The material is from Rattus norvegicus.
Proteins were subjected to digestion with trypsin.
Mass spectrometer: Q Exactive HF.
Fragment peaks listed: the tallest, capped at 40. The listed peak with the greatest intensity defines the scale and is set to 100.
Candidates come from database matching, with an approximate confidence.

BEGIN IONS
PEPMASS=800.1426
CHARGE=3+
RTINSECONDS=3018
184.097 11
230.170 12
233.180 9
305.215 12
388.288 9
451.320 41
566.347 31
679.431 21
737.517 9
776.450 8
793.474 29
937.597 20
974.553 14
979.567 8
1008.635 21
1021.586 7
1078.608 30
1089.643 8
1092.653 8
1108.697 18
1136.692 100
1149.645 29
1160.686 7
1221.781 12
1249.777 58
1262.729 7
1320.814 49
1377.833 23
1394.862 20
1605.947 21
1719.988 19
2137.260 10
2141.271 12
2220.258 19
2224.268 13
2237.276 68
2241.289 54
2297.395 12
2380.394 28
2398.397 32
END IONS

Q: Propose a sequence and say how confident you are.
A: {"[TMTpro]-K[TMTpro]AEAQIAGK[Succinyl]NLDK[TMTpro]": 0.90}

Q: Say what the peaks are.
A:
ion	m/z
y1	451.320
y2	566.347
y3	679.431
y4	793.474
y5	1021.586
y6	1078.608
y7	1149.645
y8	1262.729
b1	737.517
b3	937.597
b4	1008.635
b5	1136.692
b6	1249.777
b7	1320.814
b8	1377.833
b9	1605.947
b10	1719.988
b12++	974.553
y4-NH3	776.450
a5	1108.697
a6	1221.781
tag ion	305.215